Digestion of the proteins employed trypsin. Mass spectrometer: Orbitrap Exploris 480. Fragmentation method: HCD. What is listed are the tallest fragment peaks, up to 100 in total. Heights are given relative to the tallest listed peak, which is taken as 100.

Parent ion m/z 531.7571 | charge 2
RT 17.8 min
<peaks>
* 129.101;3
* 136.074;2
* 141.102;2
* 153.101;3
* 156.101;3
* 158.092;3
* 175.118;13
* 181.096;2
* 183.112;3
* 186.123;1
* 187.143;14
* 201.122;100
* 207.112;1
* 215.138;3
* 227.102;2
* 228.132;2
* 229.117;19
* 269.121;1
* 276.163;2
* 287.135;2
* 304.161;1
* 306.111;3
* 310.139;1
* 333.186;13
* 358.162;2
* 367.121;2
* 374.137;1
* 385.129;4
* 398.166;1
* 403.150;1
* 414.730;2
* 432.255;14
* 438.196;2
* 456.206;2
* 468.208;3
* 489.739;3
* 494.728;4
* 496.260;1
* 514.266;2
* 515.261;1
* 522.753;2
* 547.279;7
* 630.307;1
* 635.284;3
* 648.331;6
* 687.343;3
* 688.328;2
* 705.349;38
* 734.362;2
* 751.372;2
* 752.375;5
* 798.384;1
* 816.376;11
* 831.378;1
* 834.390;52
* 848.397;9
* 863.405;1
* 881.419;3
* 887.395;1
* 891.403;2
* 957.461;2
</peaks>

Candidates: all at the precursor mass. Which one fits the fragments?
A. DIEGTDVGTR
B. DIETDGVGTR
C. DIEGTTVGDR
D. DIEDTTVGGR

DIEGTDVGTR, labeled A. Match counts for b and y ions: 10 for A, 8 for B, 7 for C and 6 for D.

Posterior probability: 99%
Fragment matches: 158.092 [y1-NH3], 175.118 [y1], 201.122 [a2], 229.117 [b2], 276.163 [y2], 333.186 [y3], 358.162 [b3], 432.255 [y4], 522.753 [precursor-H2O++], 547.279 [y5], 648.331 [y6], 687.343 [y7-H2O], 688.328 [y7-NH3], 705.349 [y7], 816.376 [y8-H2O], 834.390 [y8]